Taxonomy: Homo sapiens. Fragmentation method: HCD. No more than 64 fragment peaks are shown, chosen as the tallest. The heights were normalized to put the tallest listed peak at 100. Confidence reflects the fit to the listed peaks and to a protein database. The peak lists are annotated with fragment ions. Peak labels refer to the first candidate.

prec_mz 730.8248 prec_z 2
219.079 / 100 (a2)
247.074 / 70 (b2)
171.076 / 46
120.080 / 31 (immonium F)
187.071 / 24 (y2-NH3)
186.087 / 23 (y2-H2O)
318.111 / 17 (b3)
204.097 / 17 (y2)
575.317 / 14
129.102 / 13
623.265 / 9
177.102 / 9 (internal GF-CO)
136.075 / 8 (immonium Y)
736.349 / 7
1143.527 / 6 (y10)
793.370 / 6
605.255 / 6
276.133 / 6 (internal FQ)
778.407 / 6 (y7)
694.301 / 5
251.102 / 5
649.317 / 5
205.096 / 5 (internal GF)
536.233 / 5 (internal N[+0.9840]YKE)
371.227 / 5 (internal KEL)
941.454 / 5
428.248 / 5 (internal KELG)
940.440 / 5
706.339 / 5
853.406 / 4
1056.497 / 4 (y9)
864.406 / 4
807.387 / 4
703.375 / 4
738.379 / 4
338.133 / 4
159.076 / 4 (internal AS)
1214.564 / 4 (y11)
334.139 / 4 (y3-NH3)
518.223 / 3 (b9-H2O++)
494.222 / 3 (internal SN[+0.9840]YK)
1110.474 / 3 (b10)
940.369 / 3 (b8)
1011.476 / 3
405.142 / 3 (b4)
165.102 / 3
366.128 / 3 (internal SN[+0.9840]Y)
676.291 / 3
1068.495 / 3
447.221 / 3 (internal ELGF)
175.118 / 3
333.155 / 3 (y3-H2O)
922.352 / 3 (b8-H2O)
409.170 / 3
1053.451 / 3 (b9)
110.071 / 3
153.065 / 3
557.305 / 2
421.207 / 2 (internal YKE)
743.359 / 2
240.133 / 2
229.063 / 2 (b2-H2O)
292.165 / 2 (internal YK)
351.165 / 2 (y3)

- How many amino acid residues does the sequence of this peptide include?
  Residue count: 13.

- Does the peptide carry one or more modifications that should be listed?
  Yes - deamidation on N5.

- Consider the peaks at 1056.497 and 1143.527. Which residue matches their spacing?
  That is a gap of 87.030, so it matches serine (S) (residue mass 87.032).

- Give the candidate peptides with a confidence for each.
  DMASN[+0.9840]YKELGFQG (prob. 99%)

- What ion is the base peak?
  The ion at m/z 219.079 is a2, corresponding to the first 2 residues (DM), charge 1+, minus CO.

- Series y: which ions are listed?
  y2, y3, y7, y9, y10 and y11.